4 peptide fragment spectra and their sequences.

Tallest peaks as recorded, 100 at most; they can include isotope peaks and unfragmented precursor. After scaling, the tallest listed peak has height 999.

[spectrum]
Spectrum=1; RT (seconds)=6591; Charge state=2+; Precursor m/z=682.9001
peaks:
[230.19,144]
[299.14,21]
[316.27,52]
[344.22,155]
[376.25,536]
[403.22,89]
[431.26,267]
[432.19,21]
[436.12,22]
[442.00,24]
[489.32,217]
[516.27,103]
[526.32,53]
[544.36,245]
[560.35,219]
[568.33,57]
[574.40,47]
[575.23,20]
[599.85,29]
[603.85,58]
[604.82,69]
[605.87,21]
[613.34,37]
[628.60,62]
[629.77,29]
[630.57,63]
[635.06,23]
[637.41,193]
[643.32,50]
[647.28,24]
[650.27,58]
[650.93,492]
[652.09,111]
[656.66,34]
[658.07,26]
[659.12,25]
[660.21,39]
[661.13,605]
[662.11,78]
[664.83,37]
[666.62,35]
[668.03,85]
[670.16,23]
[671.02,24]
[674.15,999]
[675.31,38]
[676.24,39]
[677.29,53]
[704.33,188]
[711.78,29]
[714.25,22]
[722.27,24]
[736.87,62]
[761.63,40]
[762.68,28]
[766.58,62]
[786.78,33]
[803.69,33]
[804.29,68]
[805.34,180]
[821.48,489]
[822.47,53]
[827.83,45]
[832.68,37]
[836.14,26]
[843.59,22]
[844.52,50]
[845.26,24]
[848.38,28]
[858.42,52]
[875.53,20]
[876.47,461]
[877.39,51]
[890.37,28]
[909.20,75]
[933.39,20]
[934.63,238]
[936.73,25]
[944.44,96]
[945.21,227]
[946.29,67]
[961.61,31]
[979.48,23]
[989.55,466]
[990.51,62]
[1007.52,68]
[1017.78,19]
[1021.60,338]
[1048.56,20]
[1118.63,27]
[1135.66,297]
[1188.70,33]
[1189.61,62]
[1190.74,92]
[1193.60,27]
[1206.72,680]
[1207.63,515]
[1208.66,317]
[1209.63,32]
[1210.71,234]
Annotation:
ion	m/z
y1 +K[+229.1629]	376.25
y2 +I	489.32
y3 +A	560.35
y5 +C[+57.0215]T	821.48
y6 +L	934.63
y7 +S	1021.60
b1 +[+229.1629]-N	344.22
b2 +S	431.26
b3 +L	544.36
b4 +C[+57.0215]	704.33
b5 +T	805.34
b6 +A	876.47
b7 +I	989.55
b3-H2O	526.32
b6-H2O	858.42
a1	316.27
a2	403.22
a3	516.27
p-H2O 2+	674.15
b2 M+1	432.19
y5 M+1	822.47
b6 M+1	877.39
b7 M+1	990.51
Rank 1: [+229.1629]-NSLC[+57.0215]TAIK[+229.1629]
Posterior probability: 0.99
Intensity explained: 46%
Bond coverage: 7 of 7
Taxon: Rattus norvegicus
Residues the ladder does not order: none

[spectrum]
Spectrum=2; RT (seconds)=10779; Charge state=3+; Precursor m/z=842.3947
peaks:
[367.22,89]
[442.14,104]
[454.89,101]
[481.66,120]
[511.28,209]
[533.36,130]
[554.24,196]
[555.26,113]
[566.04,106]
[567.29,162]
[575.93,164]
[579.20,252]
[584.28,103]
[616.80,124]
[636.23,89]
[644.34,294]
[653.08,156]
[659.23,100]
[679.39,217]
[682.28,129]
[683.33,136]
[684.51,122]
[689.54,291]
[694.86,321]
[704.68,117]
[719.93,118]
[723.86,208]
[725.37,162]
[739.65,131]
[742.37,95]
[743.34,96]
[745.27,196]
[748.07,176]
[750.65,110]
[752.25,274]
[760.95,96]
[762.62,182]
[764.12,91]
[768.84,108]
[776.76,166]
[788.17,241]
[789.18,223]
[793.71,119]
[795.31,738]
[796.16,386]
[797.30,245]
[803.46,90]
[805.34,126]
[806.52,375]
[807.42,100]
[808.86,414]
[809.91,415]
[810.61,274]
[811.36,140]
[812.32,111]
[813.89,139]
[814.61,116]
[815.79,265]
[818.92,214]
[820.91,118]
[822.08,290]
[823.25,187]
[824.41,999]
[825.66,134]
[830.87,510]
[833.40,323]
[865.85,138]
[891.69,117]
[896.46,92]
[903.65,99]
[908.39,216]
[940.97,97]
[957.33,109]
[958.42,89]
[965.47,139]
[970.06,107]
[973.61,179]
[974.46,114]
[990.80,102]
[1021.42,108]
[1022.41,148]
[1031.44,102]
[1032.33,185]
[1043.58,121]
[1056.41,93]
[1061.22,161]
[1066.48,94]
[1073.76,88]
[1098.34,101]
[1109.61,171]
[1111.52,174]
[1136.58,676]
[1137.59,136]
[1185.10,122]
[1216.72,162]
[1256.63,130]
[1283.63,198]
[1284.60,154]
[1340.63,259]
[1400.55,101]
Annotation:
ion	m/z
y4	554.24
y5 +Q	682.28
y6 +D	797.30
y7 +V	896.46
y8 +C[+57.0215]	1056.41
y11 2+ +FGQ	694.86
y12 2+ +D	752.25
y13 2+ +L	808.86
y16 2+ +TDL	973.61
b3 +[+229.1629]-FSD	579.20
b5 +TD	795.31
b6 +L	908.39
b7 +L	1021.42
b8 +D	1136.58
b9 +F	1283.63
b10 +G	1340.63
b17 2+	1111.52
b5 M+1	796.16
b8 M+1	1137.59
b9 M+1	1284.60
Rank 1: [+229.1629]-FSDTDLLDFGQC[+57.0215]VDQNHQR at M+1
Posterior probability: 0.99
Intensity explained: 28%
Bond coverage: 13 of 18
Residues the ladder does not order: F1-D3, T4-D5, N16-H17, Q18-R19

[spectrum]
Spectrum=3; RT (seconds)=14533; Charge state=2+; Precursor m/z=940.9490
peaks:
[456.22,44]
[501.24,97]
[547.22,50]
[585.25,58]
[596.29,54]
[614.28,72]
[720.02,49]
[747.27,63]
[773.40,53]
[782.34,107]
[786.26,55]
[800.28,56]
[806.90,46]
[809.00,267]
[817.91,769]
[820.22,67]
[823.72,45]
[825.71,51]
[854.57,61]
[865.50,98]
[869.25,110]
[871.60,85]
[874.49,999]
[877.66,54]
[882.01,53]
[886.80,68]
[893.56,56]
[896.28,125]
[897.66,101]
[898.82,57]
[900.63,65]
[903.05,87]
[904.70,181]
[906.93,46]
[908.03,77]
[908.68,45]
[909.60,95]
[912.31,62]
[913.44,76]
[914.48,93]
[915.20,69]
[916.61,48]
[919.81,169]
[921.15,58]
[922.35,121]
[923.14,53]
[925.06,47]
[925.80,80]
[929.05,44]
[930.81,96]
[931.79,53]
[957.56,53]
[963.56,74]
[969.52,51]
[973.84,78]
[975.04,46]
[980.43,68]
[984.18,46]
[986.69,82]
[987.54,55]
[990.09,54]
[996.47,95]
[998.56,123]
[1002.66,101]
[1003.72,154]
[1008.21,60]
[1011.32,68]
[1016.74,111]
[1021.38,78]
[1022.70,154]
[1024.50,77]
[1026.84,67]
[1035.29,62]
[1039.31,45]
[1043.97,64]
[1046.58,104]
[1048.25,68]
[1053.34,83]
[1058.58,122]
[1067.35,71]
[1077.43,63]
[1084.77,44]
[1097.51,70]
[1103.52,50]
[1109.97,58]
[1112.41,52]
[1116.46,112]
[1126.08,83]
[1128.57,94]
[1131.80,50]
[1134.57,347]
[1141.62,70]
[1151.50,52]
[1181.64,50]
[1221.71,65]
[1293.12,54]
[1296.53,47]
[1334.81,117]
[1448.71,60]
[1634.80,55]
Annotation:
ion	m/z
y5	547.22
y7 +SL	747.27
y11	1181.64
y12 +D	1296.53
b2 +[+229.1629]-LL	456.22
b3 +E	585.25
b8	1134.57
b9 +S	1221.71
b10 +L	1334.81
b11 +N	1448.71
b13 +DA	1634.80
b6-H2O	854.57
b7-H2O	969.52
b8-H2O	1116.46
Rank 1: [+229.1629]-LLEDGDDFSLNDALD
Posterior probability: 0.90
Intensity explained: 12%
Bond coverage: 8 of 14
Taxon: Rattus norvegicus
Residues the ladder does not order: L1-L2, G5-F8, D12-A13, L14-D15

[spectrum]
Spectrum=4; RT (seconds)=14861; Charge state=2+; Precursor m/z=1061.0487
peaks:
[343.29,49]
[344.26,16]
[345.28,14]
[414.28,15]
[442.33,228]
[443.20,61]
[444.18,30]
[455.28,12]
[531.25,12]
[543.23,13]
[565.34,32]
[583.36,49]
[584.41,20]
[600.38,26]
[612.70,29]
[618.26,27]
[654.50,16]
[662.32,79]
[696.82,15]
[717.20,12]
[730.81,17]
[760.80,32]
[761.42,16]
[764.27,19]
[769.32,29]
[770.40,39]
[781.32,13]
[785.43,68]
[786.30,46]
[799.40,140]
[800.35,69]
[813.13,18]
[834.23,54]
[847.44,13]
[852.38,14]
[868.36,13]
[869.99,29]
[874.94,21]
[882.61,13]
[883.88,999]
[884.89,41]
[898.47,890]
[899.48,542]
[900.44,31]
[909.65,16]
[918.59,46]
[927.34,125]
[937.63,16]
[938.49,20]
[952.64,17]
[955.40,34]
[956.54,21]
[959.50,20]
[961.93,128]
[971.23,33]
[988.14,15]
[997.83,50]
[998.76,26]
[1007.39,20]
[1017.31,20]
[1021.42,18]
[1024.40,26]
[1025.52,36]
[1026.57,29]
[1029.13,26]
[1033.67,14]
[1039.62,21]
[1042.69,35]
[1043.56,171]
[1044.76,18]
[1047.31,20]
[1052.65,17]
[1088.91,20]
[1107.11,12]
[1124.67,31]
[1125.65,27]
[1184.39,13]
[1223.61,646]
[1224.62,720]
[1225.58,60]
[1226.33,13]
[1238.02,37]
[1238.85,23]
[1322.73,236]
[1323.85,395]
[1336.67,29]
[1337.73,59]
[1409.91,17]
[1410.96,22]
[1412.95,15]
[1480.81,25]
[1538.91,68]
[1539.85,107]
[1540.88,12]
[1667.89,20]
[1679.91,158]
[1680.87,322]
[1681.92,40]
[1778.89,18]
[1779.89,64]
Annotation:
ion	m/z
y4	455.28
y5 +Q	583.36
y7 +SE	799.40
y8 +V	898.47
y11 +PEV	1223.61
y12 +I	1336.67
y15 +PDM	1679.91
b1 +[+229.1629]-L	343.29
b2 +V	442.33
b5 +PDM	785.43
b8 +IPE	1124.67
b10 +VV	1322.73
b12 +SE	1538.91
y5-H2O	565.34
b2 M+1	443.20
y5 M+1	584.41
y7 M+1	800.35
y8 M+1	899.48
b8 M+1	1125.65
Rank 1: [+229.1629]-LVPDMIPEVVSEQVSSY
Posterior probability: 0.99
Intensity explained: 41%
Bond coverage: 9 of 16
Residues the ladder does not order: P3-M5, P7-E8, S11-E12, V14-Y17

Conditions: organism=Rattus norvegicus. Liver homogenised, or plasma depleted of six abundant proteins; SDS denaturation, TCEP/iodoacetamide, acetone precipitation, trypsin/LysC digest, TMT labelling, high-pH reversed-phase fractionation into 8 fractions; nanoLC C18 75 cm, Orbitrap Fusion Lumos SPS-MS3. Sample details: strain: Han Wistar (RjHan:WI); time: 12 weeks on diet; diet: CDAA and CSAA animals mixed in one TMT plex. Proteins were digested with trypsin. Fragmentation by CID; spectra measured on Orbitrap Fusion Lumos. Fragment tolerance: 0.5 m/z.